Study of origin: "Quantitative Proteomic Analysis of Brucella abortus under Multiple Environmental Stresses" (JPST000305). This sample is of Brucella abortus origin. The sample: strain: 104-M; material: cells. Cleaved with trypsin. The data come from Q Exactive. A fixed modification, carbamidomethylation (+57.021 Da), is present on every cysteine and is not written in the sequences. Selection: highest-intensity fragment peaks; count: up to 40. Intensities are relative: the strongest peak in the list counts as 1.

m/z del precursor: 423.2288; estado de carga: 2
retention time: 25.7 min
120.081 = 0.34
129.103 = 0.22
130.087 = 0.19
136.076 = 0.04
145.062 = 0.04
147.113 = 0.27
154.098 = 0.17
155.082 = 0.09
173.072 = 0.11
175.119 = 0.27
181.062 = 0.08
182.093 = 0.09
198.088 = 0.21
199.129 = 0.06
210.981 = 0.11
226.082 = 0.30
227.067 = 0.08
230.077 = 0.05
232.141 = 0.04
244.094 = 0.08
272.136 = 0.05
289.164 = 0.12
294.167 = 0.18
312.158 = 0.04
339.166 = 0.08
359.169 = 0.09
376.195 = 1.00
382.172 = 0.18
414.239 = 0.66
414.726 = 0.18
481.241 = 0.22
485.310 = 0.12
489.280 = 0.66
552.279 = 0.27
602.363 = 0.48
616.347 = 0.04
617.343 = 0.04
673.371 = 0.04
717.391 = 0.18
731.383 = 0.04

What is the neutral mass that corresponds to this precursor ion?
Evaluating 2 × (m/z − 1.00728) gives 844.443 Da.

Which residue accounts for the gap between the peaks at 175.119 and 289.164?
A gap of 114.045 fits asparagine (N), residue mass 114.043.

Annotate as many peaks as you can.
m/z 175.119: y1
m/z 289.164: y2
m/z 376.195: y3
m/z 489.280: y4
m/z 602.363: y5
m/z 717.391: y6
m/z 244.094: b2
m/z 272.136: y2-NH3
m/z 359.169: y3-NH3
m/z 226.082: b2-H2O
m/z 227.067: b2-NH3
m/z 339.166: b3-H2O

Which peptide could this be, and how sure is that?
- QDLLSNR (confident, 99%)

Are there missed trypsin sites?
No site was missed.

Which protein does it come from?
Chromosomal replication initiator protein DnaA (dnaA, Q57G10), residues 418 to 424.

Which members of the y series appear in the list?
y1, y2, y3, y4, y5 and y6.

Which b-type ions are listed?
b2.